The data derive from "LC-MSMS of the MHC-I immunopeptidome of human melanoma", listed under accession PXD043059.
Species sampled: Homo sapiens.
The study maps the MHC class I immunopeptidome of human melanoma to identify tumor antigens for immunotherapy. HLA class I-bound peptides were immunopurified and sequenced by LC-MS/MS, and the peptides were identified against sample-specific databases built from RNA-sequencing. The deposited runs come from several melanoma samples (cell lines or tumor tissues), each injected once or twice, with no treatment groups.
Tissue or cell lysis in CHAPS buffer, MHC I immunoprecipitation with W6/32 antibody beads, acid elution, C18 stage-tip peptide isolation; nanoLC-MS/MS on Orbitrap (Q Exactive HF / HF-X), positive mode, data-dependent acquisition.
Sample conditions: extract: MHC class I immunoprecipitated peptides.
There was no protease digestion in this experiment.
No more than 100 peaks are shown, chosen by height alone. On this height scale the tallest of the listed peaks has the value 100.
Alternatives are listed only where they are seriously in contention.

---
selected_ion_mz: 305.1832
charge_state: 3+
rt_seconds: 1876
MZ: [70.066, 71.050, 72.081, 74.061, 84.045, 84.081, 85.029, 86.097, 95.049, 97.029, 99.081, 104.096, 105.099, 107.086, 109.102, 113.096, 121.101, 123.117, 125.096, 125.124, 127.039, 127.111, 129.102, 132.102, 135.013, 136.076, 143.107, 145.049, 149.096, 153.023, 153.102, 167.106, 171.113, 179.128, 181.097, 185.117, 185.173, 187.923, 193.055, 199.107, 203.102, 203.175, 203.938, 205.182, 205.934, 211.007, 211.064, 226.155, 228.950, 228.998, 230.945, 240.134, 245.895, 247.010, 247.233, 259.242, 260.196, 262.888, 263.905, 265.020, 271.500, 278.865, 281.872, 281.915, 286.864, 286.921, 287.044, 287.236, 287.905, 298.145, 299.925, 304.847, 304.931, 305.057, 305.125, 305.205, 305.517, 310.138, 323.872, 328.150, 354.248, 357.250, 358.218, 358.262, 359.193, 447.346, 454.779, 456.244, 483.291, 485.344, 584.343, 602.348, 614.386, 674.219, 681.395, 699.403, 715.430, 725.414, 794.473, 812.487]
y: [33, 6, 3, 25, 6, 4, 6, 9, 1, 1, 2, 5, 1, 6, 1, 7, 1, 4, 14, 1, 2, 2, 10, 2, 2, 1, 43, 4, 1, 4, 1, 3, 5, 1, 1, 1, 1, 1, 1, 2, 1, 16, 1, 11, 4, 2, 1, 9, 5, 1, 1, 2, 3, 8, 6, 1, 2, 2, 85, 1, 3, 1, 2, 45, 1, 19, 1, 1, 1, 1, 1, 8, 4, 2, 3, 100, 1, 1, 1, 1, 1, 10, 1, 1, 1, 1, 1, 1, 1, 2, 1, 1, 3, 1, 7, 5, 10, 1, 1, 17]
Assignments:
y1 +L: 132.102
y2 +K: 260.196
y3 +P: 357.250
y3^2: 179.128
y4 +K: 485.344
y5 +E: 614.386
y6 +T: 715.430
y6^2: 358.218
y7 +P: 812.487
y7^3: 271.500
b2 +TP: 199.107
y7-18: 794.473
b2-18: 181.097
a1: 74.061
a2: 171.113
internal-PTE-18: 310.138
internal-PTE: 328.150
internal-KPK: 354.248
internal-TEK: 359.193
internal-PTEK: 456.244
internal-EKPK: 483.291
internal-PTEKPK: 681.395
Imm-P: 70.066
Imm-E-18: 84.045
Imm-K-17: 84.081
Imm-L/I: 86.097
Top candidate: TPTEKPKL
Confidence: 99%
Precursor mass error: -0.3 ppm | From protein: Spatacsin (SPG11, Q96JI7) | Precursor neutral mass: 912.528 Da